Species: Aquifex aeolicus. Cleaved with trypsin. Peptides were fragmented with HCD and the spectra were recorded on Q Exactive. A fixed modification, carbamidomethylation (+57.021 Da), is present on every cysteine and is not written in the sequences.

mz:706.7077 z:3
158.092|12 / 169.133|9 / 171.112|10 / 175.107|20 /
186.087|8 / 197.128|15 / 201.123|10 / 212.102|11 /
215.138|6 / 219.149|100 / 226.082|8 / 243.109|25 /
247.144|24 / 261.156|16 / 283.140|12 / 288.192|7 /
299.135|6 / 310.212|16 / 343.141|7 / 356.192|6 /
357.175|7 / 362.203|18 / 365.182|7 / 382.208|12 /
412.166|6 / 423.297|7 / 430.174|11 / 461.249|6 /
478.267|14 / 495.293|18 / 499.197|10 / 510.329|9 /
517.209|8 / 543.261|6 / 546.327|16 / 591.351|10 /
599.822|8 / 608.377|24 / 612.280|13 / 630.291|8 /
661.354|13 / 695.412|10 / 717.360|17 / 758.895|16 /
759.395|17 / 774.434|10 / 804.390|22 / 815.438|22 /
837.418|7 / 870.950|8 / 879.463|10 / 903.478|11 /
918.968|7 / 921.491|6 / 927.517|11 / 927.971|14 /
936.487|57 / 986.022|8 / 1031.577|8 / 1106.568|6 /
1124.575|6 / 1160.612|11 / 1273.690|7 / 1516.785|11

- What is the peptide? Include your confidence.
  FVNQINELEKELDALTNK
Probability: 99%

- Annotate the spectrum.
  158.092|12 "unknown" / 169.133|9 "unknown" / 171.112|10 "unknown" / 175.107|20 "unknown" /
186.087|8 "unknown" / 197.128|15 "int LT-H2O" / 201.123|10 "unknown" / 212.102|11 "unknown" /
215.138|6 "int LT" / 219.149|100 "a_2" / 226.082|8 "unknown" / 243.109|25 "int NQ" /
247.144|24 "b_2" / 261.156|16 "y_2" / 283.140|12 "unknown" / 288.192|7 "unknown" /
299.135|6 "unknown" / 310.212|16 "unknown" / 343.141|7 "unknown" / 356.192|6 "int NQI" /
357.175|7 "int INE" / 362.203|18 "y_3" / 365.182|7 "unknown" / 382.208|12 "unknown" /
412.166|6 "unknown" / 423.297|7 "unknown" / 430.174|11 "unknown" / 461.249|6 "unknown" /
478.267|14 "unknown" / 495.293|18 "unknown" / 499.197|10 "unknown" / 510.329|9 "unknown" /
517.209|8 "unknown" / 543.261|6 "unknown" / 546.327|16 "y_5" / 591.351|10 "unknown" /
599.822|8 "unknown" / 608.377|24 "unknown" / 612.280|13 "unknown" / 630.291|8 "unknown" /
661.354|13 "y_6" / 695.412|10 "unknown" / 717.360|17 "unknown" / 758.895|16 "y_13++" /
759.395|17 "y_13++ isotope" / 774.434|10 "y_7" / 804.390|22 "unknown" / 815.438|22 "y_14++" /
837.418|7 "unknown" / 870.950|8 "y_15-NH3++" / 879.463|10 "y_15++" / 903.478|11 "y_8" /
918.968|7 "unknown" / 921.491|6 "unknown" / 927.517|11 "unknown" / 927.971|14 "y_16-NH3++" /
936.487|57 "y_16++" / 986.022|8 "y_17++" / 1031.577|8 "y_9" / 1106.568|6 "unknown" /
1124.575|6 "unknown" / 1160.612|11 "y_10" / 1273.690|7 "y_11" / 1516.785|11 "y_13"

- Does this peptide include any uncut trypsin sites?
  1 altogether: after K10.

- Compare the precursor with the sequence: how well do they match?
  The expected m/z is 706.7074, making the error +0.4 ppm.

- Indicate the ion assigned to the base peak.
  Assignment for m/z 219.149: a_2, i.e. the first 2 residues (FV), charge 1+, minus CO.